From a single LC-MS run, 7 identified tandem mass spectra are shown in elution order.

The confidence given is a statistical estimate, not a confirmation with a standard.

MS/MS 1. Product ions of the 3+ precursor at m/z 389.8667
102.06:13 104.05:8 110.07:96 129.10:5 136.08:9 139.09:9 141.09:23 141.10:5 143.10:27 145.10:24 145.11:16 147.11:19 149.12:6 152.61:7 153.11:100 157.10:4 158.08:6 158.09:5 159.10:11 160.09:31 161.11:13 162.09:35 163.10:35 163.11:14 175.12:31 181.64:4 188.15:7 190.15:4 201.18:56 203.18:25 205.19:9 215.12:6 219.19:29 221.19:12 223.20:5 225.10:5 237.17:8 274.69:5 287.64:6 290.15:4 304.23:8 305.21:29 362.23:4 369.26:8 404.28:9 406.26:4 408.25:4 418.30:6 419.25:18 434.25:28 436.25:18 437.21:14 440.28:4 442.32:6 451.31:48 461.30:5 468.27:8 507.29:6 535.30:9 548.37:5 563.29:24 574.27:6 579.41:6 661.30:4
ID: [iTRAQ8plex]-MASHFDR 90%
Fragment ions: {"104.05": "imm M", "110.07": "imm H", "158.09": "y1-NH3+", "175.12": "y1+", "287.64": "y4++", "290.15": "y2+", "408.25": "a1+", "436.25": "b1+", "437.21": "y3+", "507.29": "b2+", "574.27": "y4+", "661.30": "y5+"}

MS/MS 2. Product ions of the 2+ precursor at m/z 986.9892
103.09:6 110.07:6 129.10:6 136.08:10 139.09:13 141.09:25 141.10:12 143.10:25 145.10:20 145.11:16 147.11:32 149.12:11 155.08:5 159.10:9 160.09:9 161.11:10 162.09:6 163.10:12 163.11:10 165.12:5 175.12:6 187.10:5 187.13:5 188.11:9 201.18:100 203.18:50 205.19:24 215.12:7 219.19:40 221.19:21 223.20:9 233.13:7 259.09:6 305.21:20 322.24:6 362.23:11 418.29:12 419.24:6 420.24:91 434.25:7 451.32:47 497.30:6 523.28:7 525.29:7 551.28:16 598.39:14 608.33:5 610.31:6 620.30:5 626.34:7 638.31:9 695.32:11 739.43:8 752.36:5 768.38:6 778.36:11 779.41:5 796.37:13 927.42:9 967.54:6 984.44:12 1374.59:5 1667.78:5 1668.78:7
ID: [iTRAQ8plex]-DMSGTMGFNEFK[iTRAQ8plex] as its M+1 isotope 99%
Fragment ions: {"305.21": "cleaved tag", "420.24": "b1+", "451.32": "y1+", "523.28": "y6++", "551.28": "b2+", "598.39": "y2+", "610.31": "a3+", "620.30": "b3-H2O+", "638.31": "b3+", "695.32": "b4+", "768.38": "a5+", "778.36": "b5-H2O+", "796.37": "b5+", "927.42": "b6+", "984.44": "b7+", "1374.59": "b10+"}

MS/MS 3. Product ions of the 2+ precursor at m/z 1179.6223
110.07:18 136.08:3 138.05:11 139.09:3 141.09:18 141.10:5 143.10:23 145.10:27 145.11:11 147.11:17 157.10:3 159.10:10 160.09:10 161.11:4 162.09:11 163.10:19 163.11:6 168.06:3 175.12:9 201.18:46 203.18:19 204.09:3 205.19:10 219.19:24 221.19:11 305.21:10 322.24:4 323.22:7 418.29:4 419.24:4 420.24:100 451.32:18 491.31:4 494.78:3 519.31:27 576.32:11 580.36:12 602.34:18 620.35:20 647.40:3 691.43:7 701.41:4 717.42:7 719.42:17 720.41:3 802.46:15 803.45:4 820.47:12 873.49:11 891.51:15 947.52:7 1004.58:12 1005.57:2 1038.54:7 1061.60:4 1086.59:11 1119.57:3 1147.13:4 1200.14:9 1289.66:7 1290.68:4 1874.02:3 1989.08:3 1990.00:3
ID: [iTRAQ8plex]-DVTVTAIGIGDM[Oxidation]FHEK[iTRAQ8plex] as its M+1 isotope 90%
Fragment ions: {"110.07": "imm H", "305.21": "cleaved tag", "420.24": "b1+", "451.32": "y1+", "491.31": "a2+", "519.31": "b2+", "580.36": "y2+", "602.34": "b3-H2O+", "620.35": "b3+", "691.43": "a4+", "701.41": "b4-H2O+", "717.42": "y3+", "719.42": "b4+", "802.46": "b5-H2O+", "820.47": "b5+", "873.49": "b6-H2O+", "891.51": "b6+", "947.52": "y5-CH4SO+", "1004.58": "b7+", "1061.60": "b8+", "1119.57": "y7-CH4SO+", "1147.13": "precursor-CH4SO++", "1874.02": "y15-CH4SO+"}

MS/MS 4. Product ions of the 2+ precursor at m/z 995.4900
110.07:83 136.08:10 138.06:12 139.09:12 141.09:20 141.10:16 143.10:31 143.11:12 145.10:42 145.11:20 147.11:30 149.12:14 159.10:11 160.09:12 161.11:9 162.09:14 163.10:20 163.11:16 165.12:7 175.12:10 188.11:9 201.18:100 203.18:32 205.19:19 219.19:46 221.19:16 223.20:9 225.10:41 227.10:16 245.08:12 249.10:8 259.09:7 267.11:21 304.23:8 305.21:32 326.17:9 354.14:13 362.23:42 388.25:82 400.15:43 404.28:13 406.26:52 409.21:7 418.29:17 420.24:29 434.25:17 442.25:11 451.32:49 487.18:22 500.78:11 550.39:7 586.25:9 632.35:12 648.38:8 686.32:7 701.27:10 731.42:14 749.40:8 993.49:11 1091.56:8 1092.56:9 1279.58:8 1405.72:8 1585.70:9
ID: [iTRAQ8plex]-TPEVTC[Carbamidomethyl]VVVDVSHED 99%
Fragment ions: {"110.07": "imm H", "245.08": "y2-H2O+", "305.21": "cleaved tag", "326.17": "internal PEV", "354.14": "internal SHE", "400.15": "y3+", "406.26": "b1+", "487.18": "y4+", "586.25": "y5+", "632.35": "b3+", "686.32": "internal PEVTC[Carbamidomethyl]V", "701.27": "y6+", "731.42": "b4+", "1091.56": "b7+", "1092.56": "b7+ isotope"}

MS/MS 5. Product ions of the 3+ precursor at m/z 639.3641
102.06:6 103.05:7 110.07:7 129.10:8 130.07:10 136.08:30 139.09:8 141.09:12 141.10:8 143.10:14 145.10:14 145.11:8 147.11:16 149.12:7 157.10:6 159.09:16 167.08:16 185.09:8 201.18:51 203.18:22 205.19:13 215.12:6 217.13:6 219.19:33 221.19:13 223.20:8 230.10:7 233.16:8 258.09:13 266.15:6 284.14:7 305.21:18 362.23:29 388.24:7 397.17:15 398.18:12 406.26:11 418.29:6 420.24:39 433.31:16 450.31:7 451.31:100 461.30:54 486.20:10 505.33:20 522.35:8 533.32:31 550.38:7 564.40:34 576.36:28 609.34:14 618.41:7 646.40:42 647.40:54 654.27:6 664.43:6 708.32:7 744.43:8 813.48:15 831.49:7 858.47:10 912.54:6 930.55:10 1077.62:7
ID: [iTRAQ8plex]-DILPC[Carbamidomethyl]LDGYLK[iTRAQ8plex] as its M+1 isotope 99%
Fragment ions: {"136.08": "imm Y", "305.21": "cleaved tag", "420.24": "b1+", "433.31": "y1-H2O+", "451.31": "y1+", "486.20": "internal PC[Carbamidomethyl]LD", "505.33": "a2+", "533.32": "b2+", "564.40": "y2+", "618.41": "a3+", "646.40": "b3+"}

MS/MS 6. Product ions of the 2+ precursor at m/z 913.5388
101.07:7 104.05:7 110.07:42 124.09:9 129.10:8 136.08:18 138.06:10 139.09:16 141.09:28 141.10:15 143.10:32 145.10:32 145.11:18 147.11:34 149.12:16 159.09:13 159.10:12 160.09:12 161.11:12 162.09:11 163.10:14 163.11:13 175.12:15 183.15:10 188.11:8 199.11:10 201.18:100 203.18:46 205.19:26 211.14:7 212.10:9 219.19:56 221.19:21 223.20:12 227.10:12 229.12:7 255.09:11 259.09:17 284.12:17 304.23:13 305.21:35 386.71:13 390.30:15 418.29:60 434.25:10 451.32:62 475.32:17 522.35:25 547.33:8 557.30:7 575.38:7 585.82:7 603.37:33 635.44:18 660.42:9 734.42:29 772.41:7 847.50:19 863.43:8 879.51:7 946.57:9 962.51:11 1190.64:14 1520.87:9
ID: [iTRAQ8plex]-LGQMLVEDIAK[iTRAQ8plex] as its M+1 isotope 99%
Fragment ions: {"101.07": "imm Q", "104.05": "imm M", "305.21": "cleaved tag", "390.30": "a1+", "418.29": "b1+", "451.32": "y1+", "475.32": "b2+", "522.35": "y2+", "575.38": "a3+", "603.37": "b3+", "635.44": "y3+", "734.42": "b4+", "847.50": "b5+", "879.51": "y5+", "946.57": "b6+", "1190.64": "b8+"}

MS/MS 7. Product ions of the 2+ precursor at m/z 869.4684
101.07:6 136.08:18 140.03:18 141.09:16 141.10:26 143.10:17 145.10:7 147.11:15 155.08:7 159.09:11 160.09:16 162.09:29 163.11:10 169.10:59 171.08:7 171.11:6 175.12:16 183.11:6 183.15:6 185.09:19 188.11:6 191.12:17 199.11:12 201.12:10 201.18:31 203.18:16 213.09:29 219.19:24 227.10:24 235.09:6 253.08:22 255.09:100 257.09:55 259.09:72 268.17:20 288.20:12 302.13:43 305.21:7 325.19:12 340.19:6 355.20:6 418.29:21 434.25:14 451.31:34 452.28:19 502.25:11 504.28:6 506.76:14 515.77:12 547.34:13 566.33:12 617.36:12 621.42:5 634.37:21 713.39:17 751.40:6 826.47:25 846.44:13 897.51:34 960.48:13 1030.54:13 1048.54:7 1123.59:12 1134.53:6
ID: [iTRAQ8plex]-FNFLAPELPAVSE 85%
Fragment ions: {"235.09": "y2+", "305.21": "cleaved tag", "452.28": "b1+", "502.25": "y5+", "566.33": "b2+", "713.39": "b3+", "826.47": "b4+", "897.51": "b5+", "1123.59": "b7+"}

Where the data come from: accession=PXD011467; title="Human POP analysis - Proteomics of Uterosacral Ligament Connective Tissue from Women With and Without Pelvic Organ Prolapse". Sample from Homo sapiens. Sample details: material: uterosacral ligament connective tissue. Enzyme: trypsin. MS/MS acquired on Q Exactive.